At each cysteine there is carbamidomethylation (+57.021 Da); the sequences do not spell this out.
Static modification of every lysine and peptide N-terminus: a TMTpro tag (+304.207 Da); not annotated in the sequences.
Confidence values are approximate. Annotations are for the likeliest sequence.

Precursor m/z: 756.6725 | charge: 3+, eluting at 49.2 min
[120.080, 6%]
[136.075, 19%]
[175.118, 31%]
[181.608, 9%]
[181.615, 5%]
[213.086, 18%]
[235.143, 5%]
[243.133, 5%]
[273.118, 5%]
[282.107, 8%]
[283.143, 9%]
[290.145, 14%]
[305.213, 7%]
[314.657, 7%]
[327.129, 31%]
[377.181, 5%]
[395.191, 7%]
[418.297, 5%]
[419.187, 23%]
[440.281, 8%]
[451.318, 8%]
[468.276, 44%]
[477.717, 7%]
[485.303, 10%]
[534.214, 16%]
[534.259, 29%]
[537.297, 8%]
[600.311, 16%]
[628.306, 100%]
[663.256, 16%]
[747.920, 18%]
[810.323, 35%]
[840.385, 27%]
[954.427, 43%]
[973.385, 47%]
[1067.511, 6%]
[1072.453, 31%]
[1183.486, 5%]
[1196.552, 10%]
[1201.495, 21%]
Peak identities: 175.12 -> y1 +R, 290.15 -> y2 +D, 419.19 -> y3 +E, 534.21 -> y4 +D, 663.26 -> y5 +E, 810.32 -> y6 +F, 973.39 -> y7 +Y, 1072.45 -> y8 +V, 1201.50 -> y9 +E, 468.28 -> b1 +Y, 628.31 -> b2 +C, 840.39 -> b4 +PD, 954.43 -> b5 +N, 1067.51 -> b6 +L, 1196.55 -> b7 +E, 273.12 -> y2-NH3, 1183.49 -> y9-H2O, 440.28 -> a1, 600.31 -> a2, 213.09 -> internal PD, 243.13 -> internal LE, 327.13 -> internal PDN, 120.08 -> F immonium, 136.08 -> Y immonium, 305.21 -> whole tag
Putative peptide: YCPDNLEVYFEDEDR
Confidence: 0.99
PTMs: only the fixed ones; Chemical formula: C93[13C]7H143N21[15N]2O35S; Matched intensity: 81%; Backbone bonds with an ion: 13 of 14; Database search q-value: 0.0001; Protein: Tetratricopeptide repeat protein 4 (TTC4, O95801); Position in protein: 320-334; Protein's organism: Homo sapiens; Neutral mass: 2266.996 Da; Residues whose order the peaks leave open: P3-D4

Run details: The sample was sourced from Homo sapiens. Recorded for this sample: material: Merkel cell carcinoma cells. Cleaved with trypsin. Instrument: Orbitrap Eclipse; fragmentation: HCD.